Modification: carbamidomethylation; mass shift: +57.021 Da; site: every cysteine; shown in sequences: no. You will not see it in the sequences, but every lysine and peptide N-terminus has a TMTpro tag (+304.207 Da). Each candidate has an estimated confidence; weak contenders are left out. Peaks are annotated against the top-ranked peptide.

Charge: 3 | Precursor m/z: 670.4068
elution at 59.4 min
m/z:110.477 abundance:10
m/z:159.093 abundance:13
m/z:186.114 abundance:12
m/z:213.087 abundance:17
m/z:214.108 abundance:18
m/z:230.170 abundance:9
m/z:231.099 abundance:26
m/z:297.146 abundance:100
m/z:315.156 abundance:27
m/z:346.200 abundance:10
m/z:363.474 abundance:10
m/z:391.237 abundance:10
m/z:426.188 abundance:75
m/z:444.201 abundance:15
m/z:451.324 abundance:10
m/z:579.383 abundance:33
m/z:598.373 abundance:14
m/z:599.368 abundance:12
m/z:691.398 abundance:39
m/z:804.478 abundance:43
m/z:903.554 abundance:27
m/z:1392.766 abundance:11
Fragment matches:
* 451.324 = y_1 +K
* 579.383 = y_3 +GA
* 691.398 = b_4
* 804.478 = b_5 +L
* 903.554 = b_6 +V
* 159.093 = imm. W
Top candidate: SGELLVWDLLGAK (good)
Monoisotopic mass: 2008.1854 Da | Intensity explained: 31% | Bonds covered: 5 of 12 | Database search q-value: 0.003 | Protein match: Protein FAN (Nsmaf, O35242) | Residues: 868-880 | Protein's organism: Mus musculus | Order not fixed by the main ion series: S1-L4, W7-L10, G11-A12

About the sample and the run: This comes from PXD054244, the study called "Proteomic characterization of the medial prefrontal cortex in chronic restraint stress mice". Sample species: Mus musculus. Recorded for this sample: material: medial prefrontal cortex. Digestion of the proteins employed trypsin. The mass spectrometer was Orbitrap Fusion Lumos.